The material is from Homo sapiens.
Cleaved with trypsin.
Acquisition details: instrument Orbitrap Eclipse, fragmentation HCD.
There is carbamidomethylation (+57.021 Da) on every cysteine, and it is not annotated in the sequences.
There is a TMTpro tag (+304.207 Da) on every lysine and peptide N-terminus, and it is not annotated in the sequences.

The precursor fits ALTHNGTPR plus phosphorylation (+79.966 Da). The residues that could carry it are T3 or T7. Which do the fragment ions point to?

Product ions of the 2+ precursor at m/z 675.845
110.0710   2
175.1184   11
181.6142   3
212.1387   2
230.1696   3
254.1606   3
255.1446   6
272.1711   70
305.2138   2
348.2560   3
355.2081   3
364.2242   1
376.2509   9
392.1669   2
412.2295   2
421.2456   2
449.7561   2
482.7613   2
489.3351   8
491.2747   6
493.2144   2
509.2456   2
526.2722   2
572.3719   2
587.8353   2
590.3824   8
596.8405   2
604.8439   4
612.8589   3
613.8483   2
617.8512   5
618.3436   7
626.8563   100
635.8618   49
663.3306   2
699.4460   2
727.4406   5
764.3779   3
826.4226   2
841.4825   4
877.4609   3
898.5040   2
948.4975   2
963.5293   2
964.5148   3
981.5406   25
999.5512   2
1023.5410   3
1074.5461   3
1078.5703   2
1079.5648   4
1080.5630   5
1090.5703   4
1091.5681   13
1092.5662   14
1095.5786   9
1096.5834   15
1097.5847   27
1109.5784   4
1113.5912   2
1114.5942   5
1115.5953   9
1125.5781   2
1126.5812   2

With the modification at T7, the peptide reads ALTHNGT[Phospho]PR. The fragment evidence, b(3) at 590.3824, b(4) at 727.4406 and b(5) at 841.4825, agrees with T7 but not with T3.

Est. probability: 99%
Fragment assignments:
110.07: immonium H
175.12: y(1)
254.16: y(2)-H2O
255.14: y(2)-NH3
272.17: y(2)
305.21: whole tag
348.26: a(1)
355.21: y(3)-H3PO4
364.22: b(4)^2+
376.25: b(1)
412.23: y(4)-H3PO4
421.25: b(5)^2+
449.76: b(6)^2+
489.34: b(2)
491.27: b(7)-H3PO4^2+
526.27: y(5)-H3PO4
572.37: b(3)-H2O
590.38: b(3)
626.86: p-H3PO4^2+
663.33: y(6)-H3PO4
699.45: a(4)
727.44: b(4)
764.38: y(7)-H3PO4
841.48: b(5)
877.46: y(8)-H3PO4
898.50: b(6)
981.54: b(7)-H3PO4